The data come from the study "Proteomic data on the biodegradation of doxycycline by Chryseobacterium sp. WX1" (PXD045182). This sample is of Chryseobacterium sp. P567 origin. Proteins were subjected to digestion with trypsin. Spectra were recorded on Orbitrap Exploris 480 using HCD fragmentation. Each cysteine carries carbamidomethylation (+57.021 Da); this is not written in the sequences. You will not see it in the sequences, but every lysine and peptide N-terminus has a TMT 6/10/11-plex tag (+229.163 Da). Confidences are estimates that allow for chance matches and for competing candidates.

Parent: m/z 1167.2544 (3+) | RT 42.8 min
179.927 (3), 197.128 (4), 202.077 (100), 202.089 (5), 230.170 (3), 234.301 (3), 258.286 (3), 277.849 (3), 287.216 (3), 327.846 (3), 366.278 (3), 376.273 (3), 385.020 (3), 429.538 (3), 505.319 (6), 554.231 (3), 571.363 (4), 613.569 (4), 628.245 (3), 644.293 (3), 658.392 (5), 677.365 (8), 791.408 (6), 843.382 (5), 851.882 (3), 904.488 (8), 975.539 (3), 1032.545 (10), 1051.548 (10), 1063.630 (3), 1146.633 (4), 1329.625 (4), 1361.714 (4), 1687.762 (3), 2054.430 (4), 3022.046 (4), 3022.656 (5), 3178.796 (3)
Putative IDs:
1. DLLSTYEYDGDNSPVIQGSALGALNGDEK (confidence 0.90)
Molecular formula: C146[13C]8H241N35[15N]2O55 | Intensity explained: 27% | Bond coverage: 11 of 28
Fragment ions:
179.927 3 none
197.128 4 none
202.077 100 none
202.089 5 none
230.170 3 cleaved tag
234.301 3 none
258.286 3 none
277.849 3 none
287.216 3 none
327.846 3 none
366.278 3 none
376.273 3 y1
385.020 3 none
429.538 3 none
505.319 6 y2
554.231 3 none
571.363 4 b3
613.569 4 none
628.245 3 none
644.293 3 none
658.392 5 b4
677.365 8 y4
791.408 6 y5
843.382 5 none
851.882 3 none
904.488 8 y6
975.539 3 y7
1032.545 10 y8
1051.548 10 b7
1063.630 3 none
1146.633 4 none
1329.625 4 b9
1361.714 4 none
1687.762 3 none
2054.430 4 none
3022.046 4 none
3022.656 5 none
3178.796 3 none